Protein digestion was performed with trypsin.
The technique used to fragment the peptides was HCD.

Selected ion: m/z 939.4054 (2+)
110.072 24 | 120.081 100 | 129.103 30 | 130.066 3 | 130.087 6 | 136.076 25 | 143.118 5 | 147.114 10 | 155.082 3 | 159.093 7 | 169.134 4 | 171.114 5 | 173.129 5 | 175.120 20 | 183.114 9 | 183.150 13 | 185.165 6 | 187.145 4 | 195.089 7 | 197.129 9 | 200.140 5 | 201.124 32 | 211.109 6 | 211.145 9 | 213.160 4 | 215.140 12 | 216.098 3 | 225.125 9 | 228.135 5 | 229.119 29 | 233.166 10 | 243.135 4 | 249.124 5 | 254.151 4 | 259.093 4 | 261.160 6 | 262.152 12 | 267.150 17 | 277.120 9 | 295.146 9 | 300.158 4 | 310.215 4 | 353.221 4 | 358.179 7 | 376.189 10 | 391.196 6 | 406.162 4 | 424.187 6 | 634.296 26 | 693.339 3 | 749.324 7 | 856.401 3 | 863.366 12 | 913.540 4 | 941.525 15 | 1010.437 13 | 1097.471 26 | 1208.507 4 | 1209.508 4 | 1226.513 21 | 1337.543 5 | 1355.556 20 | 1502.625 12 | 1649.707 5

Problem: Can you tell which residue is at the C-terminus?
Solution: Arginine, i.e. R.

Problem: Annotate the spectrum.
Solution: [(175.120, "y1"), (262.152, "y2"), (391.196, "y3"), (634.296, "y5"), (749.324, "y6"), (863.366, "y7"), (1010.437, "y8"), (1097.471, "y9"), (1226.513, "y10"), (1355.556, "y11"), (1502.625, "y12"), (1649.707, "y13"), (229.119, "b2"), (376.189, "b3"), (1208.507, "y10-H2O"), (1337.543, "y11-H2O"), (211.109, "b2-H2O"), (358.179, "b3-H2O"), (201.124, "a2"), (249.124, "internal-FE-CO"), (259.093, "internal-EE"), (267.150, "internal-FF-CO"), (277.120, "internal-FE"), (295.146, "internal-FF"), (406.162, "internal-FEE"), (424.187, "internal-FFE"), (120.081, "imm(F)"), (159.093, "imm(W)"), (1209.508, "y10-H2O M+1")]

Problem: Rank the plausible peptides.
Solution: EVFFEESFNDGWESR
Confidence: confident, 99%